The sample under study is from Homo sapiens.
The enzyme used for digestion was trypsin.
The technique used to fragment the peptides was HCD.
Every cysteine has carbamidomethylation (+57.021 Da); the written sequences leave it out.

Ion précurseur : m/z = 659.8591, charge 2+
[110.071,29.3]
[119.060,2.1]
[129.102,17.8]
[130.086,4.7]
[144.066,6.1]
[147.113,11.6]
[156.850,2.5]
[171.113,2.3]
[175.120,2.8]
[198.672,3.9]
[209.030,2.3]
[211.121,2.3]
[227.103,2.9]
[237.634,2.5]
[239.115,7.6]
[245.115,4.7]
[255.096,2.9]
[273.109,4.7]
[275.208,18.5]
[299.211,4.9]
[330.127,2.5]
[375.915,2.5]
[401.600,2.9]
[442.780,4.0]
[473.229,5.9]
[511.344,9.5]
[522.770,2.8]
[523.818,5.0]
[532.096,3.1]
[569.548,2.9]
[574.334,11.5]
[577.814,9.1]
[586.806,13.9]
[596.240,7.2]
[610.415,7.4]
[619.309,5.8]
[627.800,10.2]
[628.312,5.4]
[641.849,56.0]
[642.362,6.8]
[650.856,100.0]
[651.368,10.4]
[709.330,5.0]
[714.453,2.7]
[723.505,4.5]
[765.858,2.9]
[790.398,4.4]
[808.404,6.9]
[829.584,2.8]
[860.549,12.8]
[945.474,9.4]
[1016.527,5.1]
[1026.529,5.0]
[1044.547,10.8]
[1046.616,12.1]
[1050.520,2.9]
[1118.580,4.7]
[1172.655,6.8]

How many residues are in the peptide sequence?
Its length is 11 residues.

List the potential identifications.
  [Acetyl]-ETGEHLVHVKK, 0.99

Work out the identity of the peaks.
H immonium at 110.071; y1-H2O at 129.102; y1-NH3 at 130.086; a1 at 144.066; y1 at 147.113; a2 at 245.115; b2-H2O at 255.096; b2 at 273.109; y2 at 275.208; b3 at 330.127; b8²⁺ at 473.229; y4 at 511.344; y9²⁺ at 523.818; y10²⁺ at 574.334; b10²⁺ at 586.806; b5 at 596.240; y5 at 610.415; prec-H2O²⁺ at 650.856; y7 at 860.549; y9 at 1046.616

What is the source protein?
Filamin-A (FLNA, P21333), residues 2015 to 2025.

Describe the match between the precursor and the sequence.
The calculated m/z is 659.8593, so the error is -0.3 ppm.